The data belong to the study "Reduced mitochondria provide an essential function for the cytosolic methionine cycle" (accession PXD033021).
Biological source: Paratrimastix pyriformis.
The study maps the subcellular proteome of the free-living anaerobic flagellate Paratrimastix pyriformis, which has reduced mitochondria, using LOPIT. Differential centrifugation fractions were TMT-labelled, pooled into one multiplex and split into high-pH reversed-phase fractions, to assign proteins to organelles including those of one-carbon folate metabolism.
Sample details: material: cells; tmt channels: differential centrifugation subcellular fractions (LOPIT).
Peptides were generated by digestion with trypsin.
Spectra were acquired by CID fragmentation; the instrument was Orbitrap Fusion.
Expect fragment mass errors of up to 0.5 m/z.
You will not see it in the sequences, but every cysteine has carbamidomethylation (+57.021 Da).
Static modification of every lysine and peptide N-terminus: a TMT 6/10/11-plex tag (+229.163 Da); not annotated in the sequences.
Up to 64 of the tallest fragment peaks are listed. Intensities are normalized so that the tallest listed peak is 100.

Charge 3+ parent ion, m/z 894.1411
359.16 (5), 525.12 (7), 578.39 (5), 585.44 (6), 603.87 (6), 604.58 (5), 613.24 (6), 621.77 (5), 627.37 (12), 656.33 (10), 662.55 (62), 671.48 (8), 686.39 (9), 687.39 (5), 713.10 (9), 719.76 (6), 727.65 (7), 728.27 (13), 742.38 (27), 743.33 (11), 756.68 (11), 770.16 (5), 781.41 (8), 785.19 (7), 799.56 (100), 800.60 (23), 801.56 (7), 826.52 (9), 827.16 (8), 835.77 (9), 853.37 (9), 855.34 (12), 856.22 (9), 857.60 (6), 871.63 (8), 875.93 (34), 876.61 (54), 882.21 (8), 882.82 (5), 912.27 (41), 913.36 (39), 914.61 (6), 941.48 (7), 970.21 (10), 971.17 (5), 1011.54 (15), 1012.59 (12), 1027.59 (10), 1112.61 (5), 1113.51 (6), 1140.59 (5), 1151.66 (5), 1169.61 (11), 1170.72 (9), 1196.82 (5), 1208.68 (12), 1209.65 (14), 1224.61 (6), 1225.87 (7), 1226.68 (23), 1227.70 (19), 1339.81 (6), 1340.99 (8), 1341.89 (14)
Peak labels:
y4+: 627.37
y5+ +D: 742.38
y6+ +L: 855.34
y8+ +VG: 1011.54
y9+ +T: 1112.61
y10+ +G: 1169.61
y11+ +G: 1226.68
y12+ +L: 1339.81
y18++: 941.48
b1+ +E: 359.16
b3+ +LI: 585.44
b4+ +T: 686.39
b5+ +I: 799.56
b11+: 1341.89
b11++: 671.48
b12++ +L: 728.27
b13++ +G: 756.68
b14++ +G: 785.19
b18++: 970.21
b19++ +D: 1027.59
y10-H2O+: 1151.66
y11-NH3+: 1209.65
b11-H2O++: 662.55
b16-H2O++: 875.93
b15-H2O++ or y16-H2O++: 826.52
b15++ or y16++: 835.77
y5+ iso1: 743.33
b5+ iso1: 800.60
y8+ iso1: 1012.59
y10+ iso1: 1170.72
y11+ iso1: 1227.70
Peptide candidates:
1) ELITIPDGSSVLGGTVGLDW[Trp->Kynurenin]FDR (0.85)
Theoretical neutral mass: 2679.3959 Da | Precursor error: +2.1 ppm | Precursor neutral mass: 2679.401 Da